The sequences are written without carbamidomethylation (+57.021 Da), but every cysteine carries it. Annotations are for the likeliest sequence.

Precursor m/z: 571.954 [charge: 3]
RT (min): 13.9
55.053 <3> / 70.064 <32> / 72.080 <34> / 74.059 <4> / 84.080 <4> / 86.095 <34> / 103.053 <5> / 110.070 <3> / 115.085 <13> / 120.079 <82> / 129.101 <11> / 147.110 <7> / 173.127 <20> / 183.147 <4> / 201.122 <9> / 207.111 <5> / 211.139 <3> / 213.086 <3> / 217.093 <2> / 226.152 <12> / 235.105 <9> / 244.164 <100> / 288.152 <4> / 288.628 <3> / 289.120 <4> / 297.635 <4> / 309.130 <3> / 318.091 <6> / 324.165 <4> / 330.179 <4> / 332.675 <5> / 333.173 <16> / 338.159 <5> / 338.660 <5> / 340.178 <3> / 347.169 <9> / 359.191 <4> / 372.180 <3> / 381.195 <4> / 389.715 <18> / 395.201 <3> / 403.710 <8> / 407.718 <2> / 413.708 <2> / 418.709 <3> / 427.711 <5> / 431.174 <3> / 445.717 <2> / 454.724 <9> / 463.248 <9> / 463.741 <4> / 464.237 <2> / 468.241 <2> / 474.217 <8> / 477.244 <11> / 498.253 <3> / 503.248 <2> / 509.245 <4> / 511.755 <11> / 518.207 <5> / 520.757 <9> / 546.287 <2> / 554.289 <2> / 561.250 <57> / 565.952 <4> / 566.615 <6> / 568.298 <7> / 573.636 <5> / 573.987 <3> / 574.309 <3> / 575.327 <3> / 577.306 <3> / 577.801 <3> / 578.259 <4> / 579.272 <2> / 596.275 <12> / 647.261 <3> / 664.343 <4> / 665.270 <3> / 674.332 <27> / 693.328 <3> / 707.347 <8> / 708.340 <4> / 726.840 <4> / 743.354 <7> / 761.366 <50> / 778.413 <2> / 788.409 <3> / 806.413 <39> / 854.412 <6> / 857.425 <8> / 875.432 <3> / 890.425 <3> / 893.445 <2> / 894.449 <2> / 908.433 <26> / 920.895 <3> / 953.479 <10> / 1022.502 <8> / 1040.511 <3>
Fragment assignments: Imm-P 70.06, Imm-V 72.08, y1^2 74.06, Imm-K-NH3 84.08, Imm-L/I 86.10, Imm-H 110.07, Imm-F 120.08, y1-H2O 129.10, a2 173.13, b2 201.12, internal FS-CO 207.11, internal DP 213.09, y2-H2O 226.15, internal FS 235.11, y2 244.16, internal SLS 288.15, internal GHN 309.13, internal SDD 318.09, b7-H2O^2 338.16, b7^2 347.17, y3 359.19, y7-H2O^2 372.18, b4 395.20, b8^2 403.71, internal LSDD 431.17, y8-H2O^2 445.72, y8^2 454.72, b9-H2O^2 468.24, y4 474.22, b9^2 477.24, b5 509.25, b10-H2O^2 511.76, b10^2 520.76, y5 561.25, p-H2O^3 565.95, b11-H2O^2 568.30, b11^2 577.31, b6 596.28, y6 674.33, b7 693.33, b14-H2O^2 726.84, y7-H2O 743.35, y7 761.37, a8 778.41, b8-H2O 788.41, b8 806.41, p^2 857.43, y8-H2O 890.43, y8 908.43, b9 953.48, b10-H2O 1022.50, b10 1040.51
Call: VTGHNSPLFSLSDDPK, probability 99%
Modifications: none; Molecular formula: C75H116N20O26; Calculated monoisotopic mass: 1712.8370 Da; Bond coverage: 13 of 15; Neutral mass: 1712.840 Da; Residues the ladder does not order: V1-T2, G3-H4

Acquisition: Sample source (organism): Sus scrofa domesticus. Sows were inseminated with one of three cumulative boar ejaculate fractions (F1 sperm-rich fraction; F2 F1 plus intermediate fraction; F3 F2 plus post-sperm-rich fraction) or left non-inseminated as controls, with five sows per group. Six days later, extracellular vesicles were isolated from oviductal and uterine flushings and their protein cargo was profiled. These runs appear to be oviductal samples, with the four groups coded A–D. The proteins underwent trypsin digestion. Fragmentation mode: CID.